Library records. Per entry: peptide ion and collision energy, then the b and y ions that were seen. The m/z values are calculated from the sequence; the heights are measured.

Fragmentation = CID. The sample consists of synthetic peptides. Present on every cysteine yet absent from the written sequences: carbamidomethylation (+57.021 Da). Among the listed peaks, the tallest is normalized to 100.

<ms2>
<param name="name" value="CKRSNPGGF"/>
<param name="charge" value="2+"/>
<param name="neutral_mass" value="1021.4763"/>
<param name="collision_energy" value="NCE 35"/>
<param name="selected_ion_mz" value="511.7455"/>
<mzs>166.086 223.108 280.129 372.185 377.182 400.695 429.206 431.730 445.234 491.225 646.309 734.358 800.383 857.405</mzs>
<intensities>4.0 8.0 5.0 2.0 100.0 64.0 78.0 10.0 9.0 5.0 93.0 12.0 9.0 5.0</intensities>
<label>"y1" "y2" "y3" "b6^2+" "y4" "b7^2+" "b8^2+" "y8^2+" "b3" "y5" "b5" "y7" "b7" "b8"</label>
</ms2>

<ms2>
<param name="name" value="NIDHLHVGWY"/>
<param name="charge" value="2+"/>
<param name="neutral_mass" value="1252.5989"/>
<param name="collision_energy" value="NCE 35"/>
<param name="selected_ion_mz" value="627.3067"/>
<mzs>228.134 343.161 365.685 368.160 415.219 425.182 443.730 456.230 480.220 513.743 524.250 536.770 570.285 593.304 661.309 730.363 774.393 829.432 886.453 911.452 1026.479 1072.532</mzs>
<intensities>4.0 8.0 3.0 8.0 2.0 5.0 7.0 2.0 8.0 17.0 15.0 100.0 4.0 11.0 8.0 28.0 7.0 32.0 22.0 10.0 28.0 4.0</intensities>
<label>"b2" "b3" "b6^2+" "y2" "b7^2+" "y3" "b8^2+" "y7^2+" "b4" "y8^2+" "y4" "b9^2+" "y9^2+" "b5" "y5" "b6" "y6" "b7" "b8" "y7" "y8" "b9"</label>
</ms2>

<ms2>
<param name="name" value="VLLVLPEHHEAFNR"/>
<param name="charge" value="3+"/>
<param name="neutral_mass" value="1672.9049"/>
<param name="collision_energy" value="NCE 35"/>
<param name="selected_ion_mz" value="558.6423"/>
<mzs>213.160 326.244 387.188 425.312 455.718 520.239 538.396 568.765 625.307 674.841 731.383 787.926</mzs>
<intensities>10.0 7.0 1.0 5.0 2.0 1.0 5.0 15.0 21.0 40.0 100.0 3.0</intensities>
<label>"b2" "b3" "y6^2+" "b4" "y7^2+" "y8^2+" "b5" "y9^2+" "y10^2+" "y11^2+" "y12^2+" "y13^2+"</label>
</ms2>

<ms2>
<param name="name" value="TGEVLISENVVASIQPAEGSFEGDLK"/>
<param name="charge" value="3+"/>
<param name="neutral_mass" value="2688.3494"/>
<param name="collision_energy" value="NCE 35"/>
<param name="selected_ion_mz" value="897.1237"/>
<mzs>288.119 387.187 426.709 432.245 500.271 526.748 561.288 575.275 613.356 639.304 695.846 700.388 708.356 739.362 774.881 795.388 824.415 829.430 852.410 930.971 943.473 981.452 1039.008 1042.542 1052.490 1095.550 1141.610 1149.542 1152.092 1201.626 1212.647 1266.147 1277.601 1294.658 1299.679 1390.685 1412.763 1477.717 1540.822 1548.754 1647.822</mzs>
<intensities>1.0 2.0 2.0 5.0 8.0 2.0 4.0 33.0 28.0 18.0 9.0 10.0 7.0 19.0 7.0 12.0 11.0 18.0 46.0 10.0 11.0 19.0 27.0 25.0 10.0 7.0 24.0 100.0 6.0 2.0 24.0 1.0 33.0 2.0 11.0 2.0 5.0 2.0 16.0 2.0 2.0</intensities>
<label>"b3" "b4" "y8^2+" "y4" "b5" "y10^2+" "y5" "y11^2+" "b6" "y12^2+" "y13^2+" "b7" "y6" "y14^2+" "y15^2+" "y7" "y16^2+" "b8" "y8" "y18^2+" "b9" "y9" "y20^2+" "b10" "y10" "y21^2+" "b11" "y11" "y22^2+" "y23^2+" "b12" "y24^2+" "y12" "y25^2+" "b13" "y13" "b14" "y14" "b15" "y15" "y16"</label>
</ms2>